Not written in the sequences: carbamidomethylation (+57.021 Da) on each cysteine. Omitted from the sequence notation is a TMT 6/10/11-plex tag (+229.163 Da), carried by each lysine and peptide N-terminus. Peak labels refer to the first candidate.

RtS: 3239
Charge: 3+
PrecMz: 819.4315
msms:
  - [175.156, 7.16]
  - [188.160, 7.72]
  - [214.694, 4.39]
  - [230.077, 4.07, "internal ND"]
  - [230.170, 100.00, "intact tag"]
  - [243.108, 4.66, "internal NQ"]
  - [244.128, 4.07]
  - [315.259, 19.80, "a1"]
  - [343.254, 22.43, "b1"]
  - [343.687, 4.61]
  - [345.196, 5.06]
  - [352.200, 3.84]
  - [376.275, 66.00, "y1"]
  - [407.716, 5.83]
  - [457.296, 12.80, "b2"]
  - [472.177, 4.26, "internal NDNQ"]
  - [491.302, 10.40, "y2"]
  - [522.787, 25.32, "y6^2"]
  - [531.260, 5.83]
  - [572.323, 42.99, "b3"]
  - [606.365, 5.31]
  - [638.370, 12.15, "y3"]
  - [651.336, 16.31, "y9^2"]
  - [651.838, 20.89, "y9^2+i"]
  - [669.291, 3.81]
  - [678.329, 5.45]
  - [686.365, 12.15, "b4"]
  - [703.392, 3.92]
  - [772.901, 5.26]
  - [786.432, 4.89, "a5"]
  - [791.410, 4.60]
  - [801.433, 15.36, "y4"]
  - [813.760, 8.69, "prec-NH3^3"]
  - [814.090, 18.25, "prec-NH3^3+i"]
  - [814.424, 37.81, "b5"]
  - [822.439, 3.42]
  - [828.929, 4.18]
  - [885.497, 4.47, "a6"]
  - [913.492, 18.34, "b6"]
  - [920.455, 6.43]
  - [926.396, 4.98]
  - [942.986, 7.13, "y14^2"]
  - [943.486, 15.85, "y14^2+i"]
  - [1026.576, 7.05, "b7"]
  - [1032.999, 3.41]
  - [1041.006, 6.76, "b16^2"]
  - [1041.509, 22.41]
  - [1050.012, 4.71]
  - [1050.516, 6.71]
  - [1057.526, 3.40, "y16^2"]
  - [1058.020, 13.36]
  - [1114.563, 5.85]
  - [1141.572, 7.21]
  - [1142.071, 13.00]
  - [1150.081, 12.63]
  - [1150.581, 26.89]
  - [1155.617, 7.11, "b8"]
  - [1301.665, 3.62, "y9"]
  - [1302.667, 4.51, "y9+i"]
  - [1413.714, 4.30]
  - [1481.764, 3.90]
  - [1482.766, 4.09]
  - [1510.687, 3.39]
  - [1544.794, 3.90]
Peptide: INDNQVIEGAESRYFDK, firm
Elemental formula: C102[13C]8H172N26[15N]2O35
Order not fixed by the main ion series: G9-E11, S12-R13

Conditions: The peptides result from digestion with trypsin.